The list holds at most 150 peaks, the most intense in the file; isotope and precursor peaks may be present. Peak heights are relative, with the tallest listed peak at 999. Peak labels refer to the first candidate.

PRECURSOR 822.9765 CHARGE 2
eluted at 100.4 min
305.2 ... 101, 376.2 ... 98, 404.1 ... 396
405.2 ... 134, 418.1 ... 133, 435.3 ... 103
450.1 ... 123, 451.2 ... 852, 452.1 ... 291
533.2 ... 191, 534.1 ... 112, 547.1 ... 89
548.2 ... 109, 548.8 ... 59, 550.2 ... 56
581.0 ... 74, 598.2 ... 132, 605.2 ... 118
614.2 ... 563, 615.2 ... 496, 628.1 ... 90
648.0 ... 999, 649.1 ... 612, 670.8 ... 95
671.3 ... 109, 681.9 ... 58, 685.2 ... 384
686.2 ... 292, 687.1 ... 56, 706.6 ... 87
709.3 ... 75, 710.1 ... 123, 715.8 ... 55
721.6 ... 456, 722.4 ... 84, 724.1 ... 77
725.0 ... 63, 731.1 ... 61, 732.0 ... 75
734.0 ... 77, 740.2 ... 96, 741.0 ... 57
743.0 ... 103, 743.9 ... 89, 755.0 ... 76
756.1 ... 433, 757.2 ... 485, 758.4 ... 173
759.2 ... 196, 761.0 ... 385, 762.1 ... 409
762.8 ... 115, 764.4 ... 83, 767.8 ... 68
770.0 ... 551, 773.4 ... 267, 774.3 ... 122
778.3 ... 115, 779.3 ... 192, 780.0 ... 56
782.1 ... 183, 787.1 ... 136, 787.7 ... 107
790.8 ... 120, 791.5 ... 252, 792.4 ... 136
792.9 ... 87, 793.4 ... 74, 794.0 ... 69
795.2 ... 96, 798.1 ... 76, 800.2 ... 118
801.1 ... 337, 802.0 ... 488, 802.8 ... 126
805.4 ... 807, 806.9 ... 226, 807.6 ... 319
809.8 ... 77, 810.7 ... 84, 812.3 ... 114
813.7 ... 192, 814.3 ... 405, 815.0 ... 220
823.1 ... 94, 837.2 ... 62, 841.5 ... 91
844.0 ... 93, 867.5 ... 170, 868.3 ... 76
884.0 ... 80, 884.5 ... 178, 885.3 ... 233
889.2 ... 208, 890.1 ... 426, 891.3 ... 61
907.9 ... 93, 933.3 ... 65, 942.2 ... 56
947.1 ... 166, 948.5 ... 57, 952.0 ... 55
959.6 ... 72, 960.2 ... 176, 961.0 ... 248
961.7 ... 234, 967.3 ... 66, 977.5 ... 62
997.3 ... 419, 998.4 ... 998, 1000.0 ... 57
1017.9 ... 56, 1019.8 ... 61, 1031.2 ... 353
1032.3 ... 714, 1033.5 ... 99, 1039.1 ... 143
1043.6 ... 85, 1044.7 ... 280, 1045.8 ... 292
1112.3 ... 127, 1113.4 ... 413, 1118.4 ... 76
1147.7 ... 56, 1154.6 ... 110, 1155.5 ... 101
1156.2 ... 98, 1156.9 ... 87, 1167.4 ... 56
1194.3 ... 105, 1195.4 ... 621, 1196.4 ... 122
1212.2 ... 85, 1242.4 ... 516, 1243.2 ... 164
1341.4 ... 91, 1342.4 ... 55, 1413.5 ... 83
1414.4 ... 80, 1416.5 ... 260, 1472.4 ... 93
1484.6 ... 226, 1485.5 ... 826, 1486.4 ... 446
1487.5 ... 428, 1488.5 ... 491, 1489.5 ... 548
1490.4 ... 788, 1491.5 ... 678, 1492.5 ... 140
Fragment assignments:
451.2	y1 +K(tmtpro)
614.2	y2 +Y
685.2	y3 +A
756.1	y4 +A
997.3	y6 +IQ
1112.3	y7 +D
404.1	b1 +(tmtpro)-V
533.2	b2 +E
648.0	b3 +D
761.0	b4 +I
889.2	b5 +Q
960.2	b6 +A
1031.2	b7 +A
1194.3	b8 +Y
942.2	b6-H2O
813.7	precursor-H2O(2+)
405.2	b1 iso1
452.1	y1 iso1
Peptide matches:
1. (tmtpro)-VEDIQAAYK(tmtpro) [99%]
Formula: C62[13C]14H123N13[15N]4O22
Share of listed intensity explained: 20%
Cleavages seen: 8 of 8

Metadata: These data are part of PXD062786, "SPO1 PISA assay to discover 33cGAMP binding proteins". In terms of species, the sample is from Bacillus phage SPO1. Infected lysate plus ligand (200 µM) heated 48–58 °C; soluble fraction reduced, alkylated, precipitated, trypsin/LysC digested, TMTpro 16-plex labelled, pooled, high-pH fractionated (6); Orbitrap Eclipse with FAIMS, 180-min nanoLC, SPS-MS3 quantification. The proteins underwent trypsin digestion. Instrument: Orbitrap Eclipse (fragmentation by CID). Fragment masses are of low resolution, good to about 0.5 m/z.